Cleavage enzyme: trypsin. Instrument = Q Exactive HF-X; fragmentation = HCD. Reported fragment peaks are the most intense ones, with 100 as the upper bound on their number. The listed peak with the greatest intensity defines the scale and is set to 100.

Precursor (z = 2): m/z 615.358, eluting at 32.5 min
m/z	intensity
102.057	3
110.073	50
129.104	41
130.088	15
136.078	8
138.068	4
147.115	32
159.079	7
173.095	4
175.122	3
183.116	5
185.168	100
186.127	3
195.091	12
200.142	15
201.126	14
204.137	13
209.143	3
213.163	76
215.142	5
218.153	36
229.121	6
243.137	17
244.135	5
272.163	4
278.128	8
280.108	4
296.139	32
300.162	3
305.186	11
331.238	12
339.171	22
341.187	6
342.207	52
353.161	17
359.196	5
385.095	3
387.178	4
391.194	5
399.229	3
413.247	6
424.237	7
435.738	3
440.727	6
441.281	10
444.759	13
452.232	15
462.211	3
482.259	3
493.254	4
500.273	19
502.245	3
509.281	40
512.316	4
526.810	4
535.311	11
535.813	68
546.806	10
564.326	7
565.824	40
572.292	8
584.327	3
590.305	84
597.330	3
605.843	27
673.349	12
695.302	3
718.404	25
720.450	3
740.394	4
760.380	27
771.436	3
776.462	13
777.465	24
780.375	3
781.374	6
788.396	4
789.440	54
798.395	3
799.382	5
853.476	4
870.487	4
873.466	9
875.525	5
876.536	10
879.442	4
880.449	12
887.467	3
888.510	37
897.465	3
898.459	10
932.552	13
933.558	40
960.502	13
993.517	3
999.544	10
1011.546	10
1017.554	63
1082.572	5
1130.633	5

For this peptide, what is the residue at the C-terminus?
Lysine (K)

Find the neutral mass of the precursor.
The m/z less the proton mass (1.00728), all multiplied by 2, is 1228.701 Da.

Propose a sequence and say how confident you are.
- VLEVAKPGMTGK, probability 99%

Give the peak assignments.
102.057  imm E
129.104  y(1)-H2O+
130.088  y(1)-NH3+
147.115  y(1)+
159.079  internal TG
185.168  a(2)+
186.127  y(2)-H2O+
200.142  internal AK
201.126  internal EV-CO
204.137  y(2)+
213.163  b(2)+
215.142  internal LE-CO
229.121  internal EV
243.137  internal LE
300.162  internal EVA
305.186  y(3)+
342.207  b(3)+
387.178  internal PGMT
413.247  internal LEVA
441.281  b(4)+
444.759  y(9)++
493.254  y(5)+
500.273  y(10)-H2O++
509.281  y(10)++
512.316  b(5)+
565.824  y(11)++
572.292  y(6)-H2O+
590.305  y(6)+
718.404  y(7)+
771.436  y(8)-H2O+
777.465  b(8)-NH3+
789.440  y(8)+
888.510  y(9)+
999.544  y(10)-H2O+
1017.554  y(10)+
1130.633  y(11)+

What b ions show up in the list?
b2, b3, b4 and b5.

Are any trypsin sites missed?
Missed sites: 0.